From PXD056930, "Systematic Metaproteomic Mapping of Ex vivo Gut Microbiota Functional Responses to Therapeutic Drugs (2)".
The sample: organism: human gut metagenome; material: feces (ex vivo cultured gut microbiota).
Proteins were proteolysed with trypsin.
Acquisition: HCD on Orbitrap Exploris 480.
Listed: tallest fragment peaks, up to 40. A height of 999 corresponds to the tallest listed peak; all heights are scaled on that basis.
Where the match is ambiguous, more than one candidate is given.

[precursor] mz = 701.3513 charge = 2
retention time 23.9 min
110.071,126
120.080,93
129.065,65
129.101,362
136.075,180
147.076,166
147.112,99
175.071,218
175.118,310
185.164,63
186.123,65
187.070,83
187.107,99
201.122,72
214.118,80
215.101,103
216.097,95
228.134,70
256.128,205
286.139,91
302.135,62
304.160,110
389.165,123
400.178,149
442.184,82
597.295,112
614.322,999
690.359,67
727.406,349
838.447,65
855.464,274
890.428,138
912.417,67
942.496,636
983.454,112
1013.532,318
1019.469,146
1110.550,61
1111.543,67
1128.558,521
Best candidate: SSVDASQLPNVER, very high
Molecular formula: C57H96N18O23; Theoretical neutral mass: 1400.6896 Da; Intensity explained: 72%; Backbone bonds with an ion: 9 of 12; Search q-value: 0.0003; Measured neutral mass: 1400.688 Da; Order not fixed by the main ion series: P9-V11
Ion assignments:
y1: 175.118
y2: 304.160
y5: 614.322
y6: 727.406
y7: 855.464
y8: 942.496
y9: 1013.532
y10: 1128.558
b2: 175.071
b4: 389.165
y5-NH3: 597.295
y10-H2O: 1110.550
b3-H2O: 256.128
a2: 147.076
internal NV-CO: 186.123
internal DA: 187.070
internal SV: 187.107
internal NV: 214.118
internal VD: 215.101
internal SQ: 216.097
internal VDA: 286.139
internal SVD: 302.135
y10-H2O M+1: 1111.543